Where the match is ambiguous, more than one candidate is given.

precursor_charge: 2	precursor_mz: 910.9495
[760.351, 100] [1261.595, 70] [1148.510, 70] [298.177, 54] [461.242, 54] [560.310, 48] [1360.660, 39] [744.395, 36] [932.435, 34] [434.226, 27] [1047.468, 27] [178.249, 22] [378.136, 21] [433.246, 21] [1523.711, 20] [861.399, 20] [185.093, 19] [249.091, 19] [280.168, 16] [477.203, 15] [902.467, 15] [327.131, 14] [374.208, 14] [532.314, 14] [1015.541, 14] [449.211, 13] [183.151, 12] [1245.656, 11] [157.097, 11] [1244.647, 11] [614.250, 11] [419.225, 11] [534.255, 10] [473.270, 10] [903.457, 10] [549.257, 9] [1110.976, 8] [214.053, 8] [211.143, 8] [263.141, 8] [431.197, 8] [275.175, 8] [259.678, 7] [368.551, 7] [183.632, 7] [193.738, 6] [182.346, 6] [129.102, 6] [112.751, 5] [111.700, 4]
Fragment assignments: 129.102: y1-H2O; 157.097: a2; 183.151: int PI-CO; 185.093: b2; 211.143: int PI; 263.141: int YV; 280.168: b3-H2O; 298.177: b3; 327.131: int PND; 374.208: int PIY; 433.246: a4; 434.226: y4; 461.242: b4; 532.314: a5; 549.257: y5; 560.310: b5; 760.351: y7; 861.399: y8; 932.435: y9; 1047.468: y10; 1148.510: y11; 1261.595: y12; 1360.660: y13
Best match: SPIYVITDATPNDSAEK
Conf.: firm, 99%
Modifications: none; Theoretical neutral mass: 1819.8840 Da; Matched intensity: 68%; Bond coverage: 11 of 16; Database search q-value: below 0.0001; Protein: Protein irg-7 (irg-7, A0A131MBU3); Taxon: Caenorhabditis elegans

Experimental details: The specimen is from Caenorhabditis elegans. Sample conditions: material: whole body; genotype: wild type; treatment: Escherichia coli OP50 (control); time: 12 h post L4 (young adult); medium: peptone-free medium plates. Proteolysis was carried out with trypsin. MS/MS on Orbitrap Fusion Lumos, fragmentation by HCD.